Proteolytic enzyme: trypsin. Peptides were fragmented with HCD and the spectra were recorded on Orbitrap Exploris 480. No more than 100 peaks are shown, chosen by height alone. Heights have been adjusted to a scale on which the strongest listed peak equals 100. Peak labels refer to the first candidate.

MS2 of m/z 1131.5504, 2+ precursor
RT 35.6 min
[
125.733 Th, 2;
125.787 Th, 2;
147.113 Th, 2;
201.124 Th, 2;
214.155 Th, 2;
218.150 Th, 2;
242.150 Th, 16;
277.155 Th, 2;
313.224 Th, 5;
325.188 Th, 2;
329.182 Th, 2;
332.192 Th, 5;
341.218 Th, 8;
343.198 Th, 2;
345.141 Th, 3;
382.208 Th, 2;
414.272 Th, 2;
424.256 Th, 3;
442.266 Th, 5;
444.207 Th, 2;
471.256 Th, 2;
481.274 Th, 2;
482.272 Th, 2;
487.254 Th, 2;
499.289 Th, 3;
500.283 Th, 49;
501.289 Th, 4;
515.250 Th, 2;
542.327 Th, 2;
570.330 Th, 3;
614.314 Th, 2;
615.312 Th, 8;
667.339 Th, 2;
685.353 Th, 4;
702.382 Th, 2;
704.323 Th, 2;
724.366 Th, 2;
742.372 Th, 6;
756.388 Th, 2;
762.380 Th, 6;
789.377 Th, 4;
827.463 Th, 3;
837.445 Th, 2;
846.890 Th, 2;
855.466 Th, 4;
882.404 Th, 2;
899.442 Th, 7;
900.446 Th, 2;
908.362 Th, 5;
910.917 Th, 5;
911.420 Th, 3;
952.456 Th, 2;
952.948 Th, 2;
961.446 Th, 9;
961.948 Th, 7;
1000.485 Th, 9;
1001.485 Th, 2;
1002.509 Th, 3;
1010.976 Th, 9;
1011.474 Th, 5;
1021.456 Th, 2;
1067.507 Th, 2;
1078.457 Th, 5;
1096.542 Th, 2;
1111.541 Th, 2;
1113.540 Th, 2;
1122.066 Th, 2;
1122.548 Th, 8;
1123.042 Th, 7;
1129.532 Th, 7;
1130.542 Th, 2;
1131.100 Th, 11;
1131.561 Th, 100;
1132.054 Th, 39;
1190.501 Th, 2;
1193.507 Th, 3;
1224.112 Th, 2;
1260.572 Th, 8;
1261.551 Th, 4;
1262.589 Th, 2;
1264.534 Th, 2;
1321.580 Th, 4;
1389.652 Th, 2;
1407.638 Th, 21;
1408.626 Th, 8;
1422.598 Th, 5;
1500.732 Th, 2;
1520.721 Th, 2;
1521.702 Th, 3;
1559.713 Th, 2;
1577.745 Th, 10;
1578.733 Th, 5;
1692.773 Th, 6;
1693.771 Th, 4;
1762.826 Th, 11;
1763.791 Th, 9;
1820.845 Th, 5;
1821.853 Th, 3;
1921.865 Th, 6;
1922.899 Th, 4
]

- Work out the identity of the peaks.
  {"147.113": "y1 +K", "218.150": "y2 +A", "332.192": "y3 +N", "500.283": "y5 +PA", "615.312": "y6 +D", "762.380": "y7 +F", "899.442": "y8 +H", "1000.485": "y9 +T", "1129.532": "y10 +E", "1260.572": "y11 +M", "1407.638": "y12 +F", "704.323": "y12^2", "1520.721": "y13 +I", "1577.745": "y14 +G", "789.377": "y14^2", "1692.773": "y15 +D", "846.890": "y15^2", "1763.791": "y16 +A", "882.404": "y16^2", "1820.845": "y17 +G", "910.917": "y17^2", "1921.865": "y18 +T", "961.446": "y18^2", "1010.976": "y19^2 +V", "1067.507": "y20^2 +I", "242.150": "b3 +AGI", "341.218": "b4 +V", "442.266": "b5 +T", "499.289": "b6 +G", "570.330": "b7 +A", "685.353": "b8 +D", "742.372": "b9 +G", "855.466": "b10 +I", "1500.732": "b15", "1762.826": "b17 +FD", "201.124": "y2-NH3", "424.256": "b5-H2O", "481.274": "b6-H2O", "667.339": "b8-H2O", "724.366": "b9-H2O", "837.445": "b10-H2O", "214.155": "a3", "313.224": "a4", "414.272": "a5", "542.327": "a7", "827.463": "a10", "1122.548": "prec-H2O^2", "329.182": "int VTGA", "345.141": "int TGAD", "501.289": "y5 isotope", "900.446": "y8 isotope", "911.420": "y17^2 isotope", "961.948": "y18^2 isotope", "1001.485": "y9 isotope", "1011.474": "y19^2 isotope", "1123.042": "prec-H2O^2 isotope", "1130.542": "y10 isotope", "1693.771": "y15 isotope", "1821.853": "y17 isotope"}

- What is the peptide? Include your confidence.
  AGIVTGADGIFMETHFDPANAK
Posterior probability: 0.99
Also possible: none

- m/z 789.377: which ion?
  That's y14^2 at m/z 789.377, in other words the last 14 residues (GIFMETHFDPANAK), charge 2+.